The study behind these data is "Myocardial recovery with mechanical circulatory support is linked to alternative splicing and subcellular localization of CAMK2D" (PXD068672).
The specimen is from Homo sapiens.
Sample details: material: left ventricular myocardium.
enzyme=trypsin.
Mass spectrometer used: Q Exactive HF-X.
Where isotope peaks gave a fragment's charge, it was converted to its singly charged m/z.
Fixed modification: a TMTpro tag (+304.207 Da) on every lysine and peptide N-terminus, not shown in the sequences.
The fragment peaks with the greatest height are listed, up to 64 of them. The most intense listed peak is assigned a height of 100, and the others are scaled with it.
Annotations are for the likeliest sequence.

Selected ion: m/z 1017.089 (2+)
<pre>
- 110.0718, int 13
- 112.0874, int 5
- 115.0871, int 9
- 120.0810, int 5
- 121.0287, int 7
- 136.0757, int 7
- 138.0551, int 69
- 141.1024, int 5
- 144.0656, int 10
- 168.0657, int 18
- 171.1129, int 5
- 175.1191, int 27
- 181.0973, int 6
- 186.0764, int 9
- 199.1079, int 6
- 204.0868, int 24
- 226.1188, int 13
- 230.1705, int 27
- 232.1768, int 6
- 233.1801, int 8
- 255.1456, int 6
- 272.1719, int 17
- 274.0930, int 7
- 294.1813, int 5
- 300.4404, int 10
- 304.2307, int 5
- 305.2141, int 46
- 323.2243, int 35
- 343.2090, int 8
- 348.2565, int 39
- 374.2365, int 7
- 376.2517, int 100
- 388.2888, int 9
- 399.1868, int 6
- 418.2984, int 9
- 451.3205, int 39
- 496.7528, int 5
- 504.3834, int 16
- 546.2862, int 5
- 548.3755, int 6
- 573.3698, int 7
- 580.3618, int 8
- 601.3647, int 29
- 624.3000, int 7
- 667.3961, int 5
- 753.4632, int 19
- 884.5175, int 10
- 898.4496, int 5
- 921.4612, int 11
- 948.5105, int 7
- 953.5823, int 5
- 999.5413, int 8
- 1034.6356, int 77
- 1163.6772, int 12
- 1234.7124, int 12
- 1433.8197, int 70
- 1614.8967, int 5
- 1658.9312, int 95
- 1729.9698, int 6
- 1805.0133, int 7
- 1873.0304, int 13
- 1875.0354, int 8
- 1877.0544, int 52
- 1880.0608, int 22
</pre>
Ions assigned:
376.2517 → b1
1034.6356 → y10
305.2141 → whole tag
348.2565 → a1
601.3647 → b3
175.1191 → y1
753.4632 → y7
272.1719 → y2
1234.7124 → y12
1163.6772 → y11
343.2090 → y3
999.5413 → b7
573.3698 → a3
624.3000 → internal-PQPTAE
255.1456 → y2-NH3
399.1868 → internal-PTAE
112.0874 → immonium R-NH3
Shortlist:
1. APQPTAEPLAPTVLAPR (almost certain, 99%)
Modifications: only the fixed ones
Elemental formula: C86[13C]7H154N22[15N]2O26
Theoretical neutral mass: 2032.1642 Da
Explained intensity: 37%
Cleavages seen: 9 of 16
Protein match: Synaptopodin 2-like protein (SYNPO2L, Q9H987)
Taxon: Homo sapiens